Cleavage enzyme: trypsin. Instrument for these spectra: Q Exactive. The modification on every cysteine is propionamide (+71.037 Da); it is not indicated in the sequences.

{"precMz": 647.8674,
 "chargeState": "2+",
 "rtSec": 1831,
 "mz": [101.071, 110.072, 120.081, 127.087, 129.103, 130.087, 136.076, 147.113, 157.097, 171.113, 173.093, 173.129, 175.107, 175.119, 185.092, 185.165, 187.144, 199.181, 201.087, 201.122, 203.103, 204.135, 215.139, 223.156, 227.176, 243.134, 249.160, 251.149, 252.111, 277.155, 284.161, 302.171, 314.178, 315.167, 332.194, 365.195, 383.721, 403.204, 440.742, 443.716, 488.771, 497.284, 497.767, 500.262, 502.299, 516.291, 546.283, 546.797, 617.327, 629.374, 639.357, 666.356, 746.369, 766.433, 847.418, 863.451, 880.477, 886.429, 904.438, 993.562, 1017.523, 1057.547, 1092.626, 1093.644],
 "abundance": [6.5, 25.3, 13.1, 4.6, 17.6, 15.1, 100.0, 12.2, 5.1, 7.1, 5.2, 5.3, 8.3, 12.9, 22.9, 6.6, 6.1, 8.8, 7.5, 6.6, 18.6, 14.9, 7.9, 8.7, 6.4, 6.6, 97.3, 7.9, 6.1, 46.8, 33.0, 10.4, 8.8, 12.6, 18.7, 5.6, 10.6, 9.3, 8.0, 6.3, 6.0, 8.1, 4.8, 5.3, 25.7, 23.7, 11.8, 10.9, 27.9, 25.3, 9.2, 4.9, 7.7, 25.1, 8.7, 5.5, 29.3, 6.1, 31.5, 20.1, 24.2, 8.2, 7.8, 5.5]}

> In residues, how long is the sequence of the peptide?
Residue count: 11.

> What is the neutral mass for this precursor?
1293.720 Da, from (m/z − 1.00728) × 2.

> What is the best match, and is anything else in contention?
* TTVLNHILNNR | high, 99%

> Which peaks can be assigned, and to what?
110.072 Imm-H; 175.107 a2; 175.119 y1; 185.092 b2-H2O; 203.103 b2; 284.161 b3-H2O; 302.171 b3; 365.195 internal LNH; 383.721 y6(2+); 403.204 y3; 440.742 y7(2+); 488.771 y8-NH3(2+); 497.284 y8(2+); 516.291 y4; 629.374 y5; 639.357 p-NH3(2+); 666.356 b6; 766.433 y6; 863.451 y7-NH3; 880.477 y7; 993.562 y8; 1092.626 y9

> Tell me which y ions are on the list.
y1, y3, y4, y5, y6, y7, y8 and y9.

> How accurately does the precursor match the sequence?
Calc. m/z 647.8649, error +3.8 ppm.

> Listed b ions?
b2, b3 and b6.